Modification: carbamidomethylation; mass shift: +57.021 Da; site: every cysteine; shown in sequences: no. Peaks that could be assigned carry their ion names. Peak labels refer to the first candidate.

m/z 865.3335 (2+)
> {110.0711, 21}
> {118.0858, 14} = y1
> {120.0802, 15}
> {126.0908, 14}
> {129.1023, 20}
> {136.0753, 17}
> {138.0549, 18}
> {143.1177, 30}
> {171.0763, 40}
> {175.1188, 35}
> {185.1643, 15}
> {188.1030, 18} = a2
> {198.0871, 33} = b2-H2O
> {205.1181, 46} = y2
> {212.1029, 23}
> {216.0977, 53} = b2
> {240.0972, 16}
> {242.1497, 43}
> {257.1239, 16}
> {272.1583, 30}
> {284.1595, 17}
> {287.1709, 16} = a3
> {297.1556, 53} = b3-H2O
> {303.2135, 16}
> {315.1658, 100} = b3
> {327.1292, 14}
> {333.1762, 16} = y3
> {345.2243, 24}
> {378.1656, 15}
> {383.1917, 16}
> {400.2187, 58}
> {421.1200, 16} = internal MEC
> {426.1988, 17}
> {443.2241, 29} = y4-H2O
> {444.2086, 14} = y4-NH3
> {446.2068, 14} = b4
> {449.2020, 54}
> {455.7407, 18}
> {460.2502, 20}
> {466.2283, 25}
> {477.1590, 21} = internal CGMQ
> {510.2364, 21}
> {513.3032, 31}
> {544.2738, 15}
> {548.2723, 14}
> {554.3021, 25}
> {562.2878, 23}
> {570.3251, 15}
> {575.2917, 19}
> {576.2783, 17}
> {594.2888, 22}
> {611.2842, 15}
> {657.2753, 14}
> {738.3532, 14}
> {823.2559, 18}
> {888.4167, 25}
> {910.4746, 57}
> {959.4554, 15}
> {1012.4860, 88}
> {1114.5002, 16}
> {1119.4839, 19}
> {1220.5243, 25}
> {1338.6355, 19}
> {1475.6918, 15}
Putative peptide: NTVMECDACGMQQSV (good, 90%)
Formula: C65H108N20O27S4; Monoisotopic mass: 1728.6576 Da; Error: -3.0 ppm; Intensity explained: 27%; From protein: Cartilage oligomeric matrix protein (COMP, P49747); Protein positions: 64-78; Taxon: Homo sapiens

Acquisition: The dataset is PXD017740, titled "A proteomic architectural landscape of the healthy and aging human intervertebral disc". Taxon: Homo sapiens. Sample details: material: intervertebral disc; extract: 4M guanidine hydrochloride extract, tryptic peptides; fraction: high pH reversed-phase fraction 2. Cleavage enzyme: trypsin. Acquisition: HCD on Orbitrap Fusion Lumos.